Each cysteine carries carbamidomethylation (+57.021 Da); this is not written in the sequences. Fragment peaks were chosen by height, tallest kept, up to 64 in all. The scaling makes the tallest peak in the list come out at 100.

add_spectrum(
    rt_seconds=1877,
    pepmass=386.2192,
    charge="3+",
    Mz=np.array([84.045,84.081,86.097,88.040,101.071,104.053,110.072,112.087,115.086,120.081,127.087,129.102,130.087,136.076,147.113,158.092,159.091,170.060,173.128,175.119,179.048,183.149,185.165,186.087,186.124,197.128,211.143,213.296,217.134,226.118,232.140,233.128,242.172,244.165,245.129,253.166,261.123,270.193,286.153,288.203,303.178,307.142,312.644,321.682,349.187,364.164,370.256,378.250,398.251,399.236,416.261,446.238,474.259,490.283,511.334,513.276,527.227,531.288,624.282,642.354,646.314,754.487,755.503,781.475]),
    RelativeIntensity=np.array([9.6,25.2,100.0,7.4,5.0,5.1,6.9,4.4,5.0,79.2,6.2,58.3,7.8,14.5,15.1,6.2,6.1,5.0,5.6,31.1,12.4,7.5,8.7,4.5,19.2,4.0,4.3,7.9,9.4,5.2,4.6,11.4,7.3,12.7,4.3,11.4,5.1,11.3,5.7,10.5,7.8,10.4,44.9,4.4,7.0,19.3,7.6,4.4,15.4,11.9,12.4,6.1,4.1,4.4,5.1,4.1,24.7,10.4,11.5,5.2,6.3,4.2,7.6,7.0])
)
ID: LRQLDDQLR (near certain)
Mods: none
Calculated monoisotopic mass: 1155.6360 Da
Precursor mass error: -0.2 ppm
Intensity explained: 34%
Bonds covered: 7 of 8
Observed mass: 1155.636 Da
Interpreted peaks: 84.05 [immonium Q-NH3], 86.10 [immonium L/I], 88.04 [immonium D], 101.07 [immonium Q], 112.09 [immonium R-NH3], 127.09 [b2-NH3 2+], 158.09 [y1-NH3], 175.12 [y1], 253.17 [b2-NH3], 270.19 [b2], 288.20 [y2], 370.26 [a3], 398.25 [b3], 399.24 [y3-NH3], 416.26 [y3], 511.33 [b4], 513.28 [y4-H2O], 531.29 [y4], 646.31 [y5]

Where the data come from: This one is from Dreissena polymorpha. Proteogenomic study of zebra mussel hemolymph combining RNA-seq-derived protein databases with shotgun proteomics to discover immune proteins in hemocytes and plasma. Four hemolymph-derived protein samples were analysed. Cleaved with trypsin. These spectra were measured on Q Exactive.